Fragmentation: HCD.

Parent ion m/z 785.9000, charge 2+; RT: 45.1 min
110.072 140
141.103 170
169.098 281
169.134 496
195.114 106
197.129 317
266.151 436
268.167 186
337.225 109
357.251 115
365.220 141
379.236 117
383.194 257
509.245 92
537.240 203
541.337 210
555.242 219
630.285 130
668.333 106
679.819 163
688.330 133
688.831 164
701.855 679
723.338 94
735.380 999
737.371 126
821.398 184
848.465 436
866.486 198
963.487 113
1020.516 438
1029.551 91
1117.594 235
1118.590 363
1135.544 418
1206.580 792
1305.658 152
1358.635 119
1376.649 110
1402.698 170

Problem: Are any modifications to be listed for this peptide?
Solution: No, there is none to report.

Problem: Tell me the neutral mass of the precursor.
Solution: 1569.785 Da, from (m/z − 1.00728) × 2.

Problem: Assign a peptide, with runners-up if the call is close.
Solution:
1. PAPVADGDIPSQFTR: very strong

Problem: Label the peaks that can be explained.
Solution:
ion	m/z
y6	735.380
y7	848.465
y8	963.487
y10	1135.544
y11	1206.580
y12	1305.658
y13	1402.698
y13^2	701.855
y14^2	737.371
b2	169.098
b3	266.151
b4	365.220
b8	723.338
a2	141.103
a4	337.225
int(PV-CO)	169.134
int(PV)	197.129
int(APV)	268.167
int(PVAD)	383.194
int(PVADGD)	555.242

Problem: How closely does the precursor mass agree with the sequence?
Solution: Against the calculated m/z of 785.8966, the error is +4.3 ppm.

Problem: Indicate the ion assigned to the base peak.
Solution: For m/z 735.380, the assignment is y6: the last 6 residues (PSQFTR), charge 1+.